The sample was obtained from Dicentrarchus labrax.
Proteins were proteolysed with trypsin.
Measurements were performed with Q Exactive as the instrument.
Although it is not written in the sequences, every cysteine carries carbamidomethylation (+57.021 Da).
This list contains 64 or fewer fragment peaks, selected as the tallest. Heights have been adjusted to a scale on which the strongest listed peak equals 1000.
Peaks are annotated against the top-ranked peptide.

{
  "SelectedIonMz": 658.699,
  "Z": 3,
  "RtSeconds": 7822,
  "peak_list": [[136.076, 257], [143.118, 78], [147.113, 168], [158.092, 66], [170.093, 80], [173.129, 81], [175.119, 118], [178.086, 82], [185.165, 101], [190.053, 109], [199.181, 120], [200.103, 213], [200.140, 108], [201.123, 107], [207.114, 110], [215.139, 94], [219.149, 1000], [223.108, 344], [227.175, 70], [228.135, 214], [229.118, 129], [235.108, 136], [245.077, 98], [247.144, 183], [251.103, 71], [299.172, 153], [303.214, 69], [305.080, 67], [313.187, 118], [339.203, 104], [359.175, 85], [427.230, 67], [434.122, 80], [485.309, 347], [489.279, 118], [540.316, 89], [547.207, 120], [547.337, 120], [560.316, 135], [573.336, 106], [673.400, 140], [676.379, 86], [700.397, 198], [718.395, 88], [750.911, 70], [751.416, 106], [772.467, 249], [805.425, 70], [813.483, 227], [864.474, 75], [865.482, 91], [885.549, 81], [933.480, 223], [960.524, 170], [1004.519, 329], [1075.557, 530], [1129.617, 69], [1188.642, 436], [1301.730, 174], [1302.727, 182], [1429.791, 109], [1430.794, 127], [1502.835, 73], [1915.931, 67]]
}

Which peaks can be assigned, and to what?
  147.113 y1
  200.140 y3-17^2
  219.149 a2
  228.135 internal GGI
  247.144 b2
  299.172 internal GGIA
  303.214 y2
  313.187 internal IAQ
  547.337 y4
  676.379 y5
  750.911 y13^2
  751.416 y13^2+i
  805.425 y6
  864.474 y16^2
  933.480 y7
  1004.519 y8
  1075.557 y9
  1188.642 y10
  1301.730 y11
  1302.727 y11+i
  1429.791 y12
  1430.794 y12+i

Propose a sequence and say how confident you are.
FVGGIAQIIAAQEEMLRK (prob. 99%)

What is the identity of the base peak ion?
That's a2 at m/z 219.149, in other words the first 2 residues (FV), charge 1+, minus CO.